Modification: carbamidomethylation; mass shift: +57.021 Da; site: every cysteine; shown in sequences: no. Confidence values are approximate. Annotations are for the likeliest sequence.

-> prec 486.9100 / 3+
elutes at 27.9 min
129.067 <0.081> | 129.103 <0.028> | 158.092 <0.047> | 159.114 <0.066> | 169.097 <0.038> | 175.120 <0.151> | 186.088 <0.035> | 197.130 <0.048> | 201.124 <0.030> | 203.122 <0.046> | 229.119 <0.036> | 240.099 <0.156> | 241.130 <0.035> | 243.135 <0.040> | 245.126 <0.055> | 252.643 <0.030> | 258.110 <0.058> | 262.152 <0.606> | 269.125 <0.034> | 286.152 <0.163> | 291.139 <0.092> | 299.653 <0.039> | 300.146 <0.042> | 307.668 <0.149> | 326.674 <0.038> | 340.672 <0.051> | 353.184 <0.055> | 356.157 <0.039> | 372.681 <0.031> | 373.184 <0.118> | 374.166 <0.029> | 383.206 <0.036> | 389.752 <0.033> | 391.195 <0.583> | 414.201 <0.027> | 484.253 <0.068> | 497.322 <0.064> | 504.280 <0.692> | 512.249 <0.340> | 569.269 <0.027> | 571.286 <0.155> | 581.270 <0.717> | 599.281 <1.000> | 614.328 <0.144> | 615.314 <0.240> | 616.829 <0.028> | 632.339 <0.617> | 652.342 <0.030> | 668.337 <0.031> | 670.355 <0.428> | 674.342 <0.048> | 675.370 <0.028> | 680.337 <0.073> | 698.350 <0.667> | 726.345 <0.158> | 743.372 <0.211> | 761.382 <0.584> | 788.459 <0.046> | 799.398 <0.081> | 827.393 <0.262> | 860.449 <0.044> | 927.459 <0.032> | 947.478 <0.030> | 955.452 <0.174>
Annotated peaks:
175.120  y1
262.152  y2
391.195  y3
504.280  y4
252.643  y4(2+)
632.339  y5
761.382  y6
860.449  y7
947.478  y8
286.152  b2
383.206  b3
512.249  b4
599.281  b5
300.146  b5(2+)
698.350  b6
827.393  b7
414.201  b7(2+)
955.452  b8
158.092  y1-17
245.126  y2-17
373.184  y3-18
374.166  y3-17
614.328  y5-18
615.314  y5-17
307.668  y5-18(2+)
743.372  y6-18
372.681  y6-17(2+)
269.125  b2-17
581.270  b5-18
291.139  b5-18(2+)
680.337  b6-18
340.672  b6-18(2+)
484.253  a4
571.286  a5
670.355  a6
799.398  a7
927.459  a8
201.124  int(VE-28)
229.119  int(VE)
240.099  int(EQ-18)
243.135  int(LE)
258.110  int(EQ)
Peptide call: REPESVEQLESR
Conf.: strong
Precursor error: -2.0 ppm; Matched intensity: 90%; Bonds covered: 10 of 11; Protein match: Sorting nexin-8 (SNX8, Q9Y5X2); Location: 364-375; Protein's organism: Homo sapiens; Precursor neutral mass: 1457.708 Da; Order taken from the database: R1-E2

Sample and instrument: The sample was obtained from Homo sapiens. The data were collected using HCD fragmentation.